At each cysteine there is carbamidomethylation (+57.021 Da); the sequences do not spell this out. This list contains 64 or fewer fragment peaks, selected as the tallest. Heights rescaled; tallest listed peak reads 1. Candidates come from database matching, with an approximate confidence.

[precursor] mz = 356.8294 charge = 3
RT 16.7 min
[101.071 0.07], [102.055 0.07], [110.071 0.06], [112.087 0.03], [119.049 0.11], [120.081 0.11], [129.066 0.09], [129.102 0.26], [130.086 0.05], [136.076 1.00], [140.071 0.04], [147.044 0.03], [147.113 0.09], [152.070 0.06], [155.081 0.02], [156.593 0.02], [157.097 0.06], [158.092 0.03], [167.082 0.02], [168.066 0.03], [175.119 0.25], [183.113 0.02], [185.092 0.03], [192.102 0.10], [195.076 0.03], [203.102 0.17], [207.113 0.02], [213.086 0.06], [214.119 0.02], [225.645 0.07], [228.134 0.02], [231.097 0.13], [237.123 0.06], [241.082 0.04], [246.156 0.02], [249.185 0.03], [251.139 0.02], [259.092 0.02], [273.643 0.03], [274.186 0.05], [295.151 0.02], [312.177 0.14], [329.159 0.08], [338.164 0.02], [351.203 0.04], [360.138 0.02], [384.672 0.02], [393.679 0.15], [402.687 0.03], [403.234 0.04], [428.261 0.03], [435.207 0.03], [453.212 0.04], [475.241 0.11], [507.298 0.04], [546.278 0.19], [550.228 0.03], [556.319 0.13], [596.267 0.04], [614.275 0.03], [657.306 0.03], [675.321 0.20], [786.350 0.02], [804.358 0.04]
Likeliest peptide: YTEEAYHR [99%]
Modified residues: none; Error: -0.8 ppm; Intensity explained: 62%; Bond coverage: 7 of 7; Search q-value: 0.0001; Organism: Marchantia polymorpha; Neutral mass: 1067.466 Da
Assignments: 102.055: immonium E, 110.071: immonium H, 112.087: immonium R-NH3, 136.076: immonium Y, 156.593: y2²⁺, 158.092: y1-NH3, 175.119: y1, 203.102: int(TE-CO), 213.086: int(TE-H2O), 231.097: int(TE), 237.123: a2, 241.082: int(EE-H2O), 259.092: int(EE), 273.643: y4²⁺, 295.151: y2-NH3, 312.177: y2, 329.159: y5-H2O²⁺, 338.164: y5²⁺, 360.138: int(TEE), 393.679: y6-H2O²⁺, 402.687: y6²⁺, 453.212: y7²⁺, 475.241: y3, 546.278: y4, 657.306: y5-H2O, 675.321: y5, 786.350: y6-H2O, 804.358: y6

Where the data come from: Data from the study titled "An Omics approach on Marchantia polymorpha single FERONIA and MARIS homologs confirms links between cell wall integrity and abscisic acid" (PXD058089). Sampled organism(s): Marchantia polymorpha. The sample: run type: fraction series; material: thallus with rhizoids; pooled conditions: Tak-1, Tak-2, Mpfer-1, Mpmri-1; extract: strong cation exchange fractionation; fraction: SCX fraction 7. Proteins were cut into peptides with trypsin. Mass spectrometer: Q Exactive Plus. Fragmentation method: HCD.